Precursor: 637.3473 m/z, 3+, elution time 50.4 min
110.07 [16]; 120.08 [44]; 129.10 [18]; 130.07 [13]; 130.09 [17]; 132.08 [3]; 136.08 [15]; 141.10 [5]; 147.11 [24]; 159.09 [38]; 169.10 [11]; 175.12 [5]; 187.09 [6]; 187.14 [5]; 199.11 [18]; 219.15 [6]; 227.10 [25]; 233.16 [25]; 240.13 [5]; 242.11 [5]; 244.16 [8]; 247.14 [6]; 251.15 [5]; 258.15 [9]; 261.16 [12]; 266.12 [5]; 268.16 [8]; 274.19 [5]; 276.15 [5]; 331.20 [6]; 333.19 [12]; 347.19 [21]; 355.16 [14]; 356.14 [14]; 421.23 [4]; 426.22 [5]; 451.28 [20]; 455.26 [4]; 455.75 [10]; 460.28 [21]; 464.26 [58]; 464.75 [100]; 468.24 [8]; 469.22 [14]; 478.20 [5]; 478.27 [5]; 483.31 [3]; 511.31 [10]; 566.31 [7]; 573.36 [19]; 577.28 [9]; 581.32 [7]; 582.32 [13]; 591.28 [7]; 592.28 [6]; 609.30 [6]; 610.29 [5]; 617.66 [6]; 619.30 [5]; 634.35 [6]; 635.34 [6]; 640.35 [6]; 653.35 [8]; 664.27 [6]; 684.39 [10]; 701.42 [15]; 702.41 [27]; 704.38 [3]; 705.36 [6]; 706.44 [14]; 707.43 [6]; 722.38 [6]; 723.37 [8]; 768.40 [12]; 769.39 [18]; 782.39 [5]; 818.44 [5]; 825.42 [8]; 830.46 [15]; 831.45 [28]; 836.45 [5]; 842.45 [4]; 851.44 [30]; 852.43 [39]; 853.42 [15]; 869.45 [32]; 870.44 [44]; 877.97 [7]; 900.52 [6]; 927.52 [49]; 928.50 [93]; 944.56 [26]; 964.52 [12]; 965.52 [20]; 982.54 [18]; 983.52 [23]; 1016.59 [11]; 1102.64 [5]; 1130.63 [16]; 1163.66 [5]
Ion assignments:
147.11	y1 +K
276.15	y2 +E
347.19	y3 +A
460.28	y4 +L
573.36	y5 +L
701.42	y6 +Q
830.46	y7 +E
927.52	y8 +P
464.26	y8^2+
261.16	b2 +FL
511.31	b4 +LH
640.35	b5 +Q[Deamidated]
769.39	b6 +E
870.44	b7 +T
983.52	b8 +L
129.10	y1-H2O
130.09	y1-NH3
258.15	y2-H2O
684.39	y6-NH3
455.26	y8-H2O^2+
455.75	y8-NH3^2+
852.43	b7-H2O
965.52	b8-H2O
233.16	a2
483.31	a4
355.16	internal PEQ
468.24	internal LPEQ
110.07	immonium H
120.08	immonium F
Call: FLLHQ[Deamidated]ETLPEQLLAEK
Chance of being right: 95%
Mods: deamidation on Q5; Chemical formula: C88H140N20O27; Monoisotopic mass: 1909.0197 Da; Error: +0.2 ppm; From protein: Nuclear pore complex protein Nup133 (NUP133, Q8WUM0); Organism: Homo sapiens; Order not fixed by the main ion series: F1-L2, L3-H4

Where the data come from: Source organism: Homo sapiens. Digestion of the proteins employed trypsin. Precursors were fragmented using HCD.